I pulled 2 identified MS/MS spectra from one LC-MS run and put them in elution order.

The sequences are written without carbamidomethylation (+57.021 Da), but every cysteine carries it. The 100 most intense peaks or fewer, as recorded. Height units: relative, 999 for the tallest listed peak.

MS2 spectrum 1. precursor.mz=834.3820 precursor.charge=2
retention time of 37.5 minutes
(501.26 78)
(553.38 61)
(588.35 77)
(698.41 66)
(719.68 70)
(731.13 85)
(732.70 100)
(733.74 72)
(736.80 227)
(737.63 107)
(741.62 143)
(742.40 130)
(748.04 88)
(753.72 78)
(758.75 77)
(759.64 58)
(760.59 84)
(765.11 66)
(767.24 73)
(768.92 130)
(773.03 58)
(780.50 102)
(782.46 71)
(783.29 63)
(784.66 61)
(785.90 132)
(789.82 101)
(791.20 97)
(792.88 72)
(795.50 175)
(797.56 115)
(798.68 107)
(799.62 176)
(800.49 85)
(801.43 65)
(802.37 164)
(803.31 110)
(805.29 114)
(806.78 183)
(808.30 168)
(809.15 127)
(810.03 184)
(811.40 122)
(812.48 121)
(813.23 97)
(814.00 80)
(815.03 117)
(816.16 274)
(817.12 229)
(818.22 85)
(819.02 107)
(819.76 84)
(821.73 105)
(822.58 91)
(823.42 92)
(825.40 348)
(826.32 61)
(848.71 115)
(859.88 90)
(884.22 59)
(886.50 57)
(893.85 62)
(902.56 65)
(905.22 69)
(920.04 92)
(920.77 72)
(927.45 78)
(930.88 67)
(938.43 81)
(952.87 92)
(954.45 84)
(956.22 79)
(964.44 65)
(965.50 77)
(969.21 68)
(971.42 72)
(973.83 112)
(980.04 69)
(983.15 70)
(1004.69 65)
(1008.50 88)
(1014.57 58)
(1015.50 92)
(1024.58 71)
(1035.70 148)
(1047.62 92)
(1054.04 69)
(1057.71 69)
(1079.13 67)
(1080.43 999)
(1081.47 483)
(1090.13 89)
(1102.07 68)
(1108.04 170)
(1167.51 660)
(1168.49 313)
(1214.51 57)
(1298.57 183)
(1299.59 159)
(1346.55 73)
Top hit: GQALMSPGSCLEDFR (99%)
Calculated monoisotopic mass: 1666.7443 Da | Bond coverage: 4 of 14 | Taxon: Homo sapiens
Peak assignments: b(5) 501.26; b(6) 588.35; b(9)-H2O 811.40; precursor-H2O²⁺ 825.40; y(8)-H2O 965.50; b(10)-H2O 971.42; y(9) 1080.43; y(9) isotope 1081.47; y(10) 1167.51; y(10) isotope 1168.49; b(12)-NH3 1214.51; y(11) 1298.57; y(11) isotope 1299.59; b(13) 1346.55

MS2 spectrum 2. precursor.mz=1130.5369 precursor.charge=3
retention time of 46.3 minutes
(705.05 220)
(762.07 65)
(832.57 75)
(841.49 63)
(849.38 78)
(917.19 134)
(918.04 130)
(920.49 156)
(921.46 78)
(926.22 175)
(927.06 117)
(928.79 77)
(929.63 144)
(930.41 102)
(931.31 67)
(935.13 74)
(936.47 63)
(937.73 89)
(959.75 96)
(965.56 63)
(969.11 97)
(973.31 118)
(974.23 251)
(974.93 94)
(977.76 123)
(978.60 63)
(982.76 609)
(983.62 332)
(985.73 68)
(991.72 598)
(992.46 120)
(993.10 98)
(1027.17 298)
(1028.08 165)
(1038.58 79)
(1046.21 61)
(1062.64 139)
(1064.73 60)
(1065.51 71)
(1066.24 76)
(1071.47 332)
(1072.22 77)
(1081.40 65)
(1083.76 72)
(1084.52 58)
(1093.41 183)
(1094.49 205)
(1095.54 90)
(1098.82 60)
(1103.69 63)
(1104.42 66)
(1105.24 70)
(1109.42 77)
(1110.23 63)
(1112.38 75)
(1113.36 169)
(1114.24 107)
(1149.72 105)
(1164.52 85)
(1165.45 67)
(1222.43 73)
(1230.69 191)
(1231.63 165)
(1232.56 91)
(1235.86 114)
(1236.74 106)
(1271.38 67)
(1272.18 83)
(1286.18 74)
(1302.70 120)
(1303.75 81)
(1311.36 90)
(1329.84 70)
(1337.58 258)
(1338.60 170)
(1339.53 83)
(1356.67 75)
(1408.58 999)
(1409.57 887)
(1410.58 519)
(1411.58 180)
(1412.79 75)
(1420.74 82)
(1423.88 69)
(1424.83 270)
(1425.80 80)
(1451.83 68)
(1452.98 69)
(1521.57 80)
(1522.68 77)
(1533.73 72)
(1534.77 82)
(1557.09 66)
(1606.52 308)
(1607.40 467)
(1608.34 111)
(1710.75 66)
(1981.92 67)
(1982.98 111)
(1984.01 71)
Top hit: AHNQDLGLAGSCLPVFSTLPFAYCNIHQVC (99%)
Calculated monoisotopic mass: 3388.5791 Da | Bond coverage: 12 of 29 | Taxon: Homo sapiens
Peak assignments: y(11)²⁺ 705.05; b(8) 849.38; b(9) 920.49; b(9) isotope 921.46; b(18)²⁺ 935.13; b(19)-H2O²⁺ 982.76; b(19)²⁺ 991.72; y(17)²⁺ 1027.17; b(29)³⁺ 1071.47; y(18)²⁺ 1083.76; y(8) 1093.41; b(21)²⁺ 1113.36; y(9) 1164.52; y(9) isotope 1165.45; b(23)²⁺ 1230.69; y(21)²⁺ 1235.86; y(22)²⁺ 1271.38; y(10) 1311.36; b(13) 1337.58; b(13) isotope 1338.60; y(11) 1408.58; y(11) isotope 1409.57; y(12) 1521.57; y(12) isotope 1522.68; b(15) 1533.73; b(29)²⁺ 1606.52; b(19) 1981.92

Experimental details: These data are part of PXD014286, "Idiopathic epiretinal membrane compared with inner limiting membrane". Sample from Homo sapiens. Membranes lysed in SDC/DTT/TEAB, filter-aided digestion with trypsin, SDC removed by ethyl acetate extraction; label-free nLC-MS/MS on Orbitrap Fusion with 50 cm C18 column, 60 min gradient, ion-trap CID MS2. Peptides were produced with trypsin as the protease. Spectra were recorded on Orbitrap Fusion using CID fragmentation. Fragment masses are of low resolution, good to about 0.5 m/z.